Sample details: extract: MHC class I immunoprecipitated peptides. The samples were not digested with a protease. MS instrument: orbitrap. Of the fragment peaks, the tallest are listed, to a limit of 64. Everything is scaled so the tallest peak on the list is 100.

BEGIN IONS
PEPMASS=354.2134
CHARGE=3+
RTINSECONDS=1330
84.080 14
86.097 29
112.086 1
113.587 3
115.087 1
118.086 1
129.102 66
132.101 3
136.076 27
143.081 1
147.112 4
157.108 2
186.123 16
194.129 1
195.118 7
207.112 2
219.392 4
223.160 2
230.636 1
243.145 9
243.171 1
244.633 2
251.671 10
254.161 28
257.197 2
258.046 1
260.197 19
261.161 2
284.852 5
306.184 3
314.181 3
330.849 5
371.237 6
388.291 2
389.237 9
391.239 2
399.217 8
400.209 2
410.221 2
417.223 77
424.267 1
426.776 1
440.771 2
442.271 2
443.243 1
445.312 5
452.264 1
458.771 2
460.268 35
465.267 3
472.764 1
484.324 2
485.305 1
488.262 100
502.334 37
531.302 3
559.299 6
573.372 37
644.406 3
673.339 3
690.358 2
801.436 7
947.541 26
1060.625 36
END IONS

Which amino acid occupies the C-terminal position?
That is leucine or isoleucine (L/I).

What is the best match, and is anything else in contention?
RPYAAGGKKL
Estimated probability: 99%
Not ruled out: none

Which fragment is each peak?
K-NH3 immonium = 84.080, L/I immonium = 86.097, R-NH3 immonium = 112.086, int. AA-CO = 115.087, y1 = 132.101, Y immonium = 136.076, int. AA = 143.081, int. GK = 186.123, y4^2 = 223.160, int. GGK = 243.145, y2-NH3 = 243.171, b4^2 = 244.633, y5^2 = 251.671, b2 = 254.161, int. KK = 257.197, y2 = 260.197, int. AGGK = 314.181, int. GGKK = 371.237, y3 = 388.291, b3-H2O = 399.217, b3 = 417.223, y4 = 445.312, a4 = 460.268, b9^2 = 465.267, y5-NH3 = 485.305, b4 = 488.262, y5 = 502.334, a5 = 531.302, b5 = 559.299, y6 = 573.372, y7 = 644.406, b7 = 673.339, b8 = 801.436, p = 1060.625

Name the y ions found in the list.
y1, y2, y3, y4, y5, y6 and y7.

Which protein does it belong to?
Serine-rich coiled-coil domain-containing protein 2 (CCSER2, Q9H7U1), residues 292 to 301.